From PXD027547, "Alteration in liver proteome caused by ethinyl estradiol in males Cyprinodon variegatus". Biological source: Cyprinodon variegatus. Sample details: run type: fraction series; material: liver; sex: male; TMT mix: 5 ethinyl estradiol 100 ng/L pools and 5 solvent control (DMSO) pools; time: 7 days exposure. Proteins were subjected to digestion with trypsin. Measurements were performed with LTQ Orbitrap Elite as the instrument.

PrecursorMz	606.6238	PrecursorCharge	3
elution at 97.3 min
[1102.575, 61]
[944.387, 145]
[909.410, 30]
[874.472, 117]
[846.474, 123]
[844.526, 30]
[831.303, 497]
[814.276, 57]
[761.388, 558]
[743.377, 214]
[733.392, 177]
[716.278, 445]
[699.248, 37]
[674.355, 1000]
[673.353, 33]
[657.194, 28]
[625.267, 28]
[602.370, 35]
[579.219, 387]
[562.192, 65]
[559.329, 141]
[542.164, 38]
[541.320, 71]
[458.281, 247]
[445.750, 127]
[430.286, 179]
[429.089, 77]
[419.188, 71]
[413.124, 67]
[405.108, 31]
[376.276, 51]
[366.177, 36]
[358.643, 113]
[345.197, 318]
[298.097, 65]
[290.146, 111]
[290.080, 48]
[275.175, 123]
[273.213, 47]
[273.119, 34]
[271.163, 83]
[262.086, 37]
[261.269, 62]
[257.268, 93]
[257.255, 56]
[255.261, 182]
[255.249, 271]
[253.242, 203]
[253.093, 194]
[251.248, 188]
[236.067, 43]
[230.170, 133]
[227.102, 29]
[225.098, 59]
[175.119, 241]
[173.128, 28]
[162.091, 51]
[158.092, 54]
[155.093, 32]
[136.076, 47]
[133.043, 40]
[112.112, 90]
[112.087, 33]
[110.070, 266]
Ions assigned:
175.119  y1
290.146  y2
419.188  y3
579.219  y4
716.278  y5
358.643  y5 2+
831.303  y6
944.387  y7
345.197  b1
458.281  b2
559.329  b3
674.355  b4
761.388  b5
874.472  b6
1102.575  b8
158.092  y1-NH3
273.119  y2-NH3
562.192  y4-NH3
699.248  y5-NH3
814.276  y6-NH3
541.320  b3-H2O
743.377  b5-H2O
430.286  a2
733.392  a5
846.474  a6
225.098  internal DH-CO
253.093  internal DH
262.086  internal C(cam)E-CO
290.080  internal C(cam)E
298.097  internal HC(cam)
366.177  internal IDH
405.108  internal C(cam)ED
413.124  internal DHC(cam)
542.164  internal DHC(cam)E
110.070  imm(H)
112.087  imm(R-NH3)
133.043  imm(C(cam))
230.170  tag ion
Best match: (tmt)-DITDSLIDHC(cam)EDR (confidence 0.99)
Molecular formula: C71[13C]4H121N20[15N]O29S
Calculated mass: 1816.8464 Da
Precursor error: +1.7 ppm
Matched intensity: 76%
Backbone bonds with an ion: 12 of 12
From protein: Cytochrome P450 1A (A0A3Q2CQH2)
Residues: 285-297
Organism: Cyprinodon variegatus
Measured neutral mass: 1816.850 Da
Residues whose order the peaks leave open: none